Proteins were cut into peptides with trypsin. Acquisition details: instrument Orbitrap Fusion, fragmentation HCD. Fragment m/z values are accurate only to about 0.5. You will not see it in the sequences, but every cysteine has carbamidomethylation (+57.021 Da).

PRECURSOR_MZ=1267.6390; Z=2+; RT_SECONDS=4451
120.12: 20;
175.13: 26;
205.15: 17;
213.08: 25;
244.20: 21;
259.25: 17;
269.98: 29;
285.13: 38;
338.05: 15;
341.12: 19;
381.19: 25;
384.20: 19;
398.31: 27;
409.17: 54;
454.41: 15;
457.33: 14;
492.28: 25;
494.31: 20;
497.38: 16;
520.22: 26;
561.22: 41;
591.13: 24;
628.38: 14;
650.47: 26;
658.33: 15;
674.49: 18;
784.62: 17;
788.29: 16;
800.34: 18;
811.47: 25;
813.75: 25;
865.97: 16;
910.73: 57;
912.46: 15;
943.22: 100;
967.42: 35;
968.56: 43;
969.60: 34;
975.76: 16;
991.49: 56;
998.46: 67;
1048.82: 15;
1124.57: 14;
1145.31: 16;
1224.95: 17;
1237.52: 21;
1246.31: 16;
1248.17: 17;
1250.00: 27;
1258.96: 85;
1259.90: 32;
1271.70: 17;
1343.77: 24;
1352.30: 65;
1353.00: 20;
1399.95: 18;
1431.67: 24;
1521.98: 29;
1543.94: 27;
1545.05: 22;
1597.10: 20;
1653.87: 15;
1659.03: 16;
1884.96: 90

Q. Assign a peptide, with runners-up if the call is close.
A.
1) GFGFIQPEDGSKDVFVHISAVER, probability 0.99

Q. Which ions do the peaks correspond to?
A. 120.12 F immonium | 175.13 y1 | 205.15 b2 | 244.20 b3-H2O | 381.19 a4 | 409.17 b4 | 457.33 y4-NH3 | 494.31 a5 | 561.22 y5 | 650.47 b6 | 674.49 y6 | 811.47 y7 | 910.73 y8 | 943.22 y17^2 | 991.49 b9 | 1258.96 prec-H2O^2 | 1271.70 y11 | 1399.95 y12 | 1543.94 y14 | 1545.05 y14+i | 1659.03 y15 | 1884.96 y17

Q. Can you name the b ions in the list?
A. b2, b4, b6 and b9.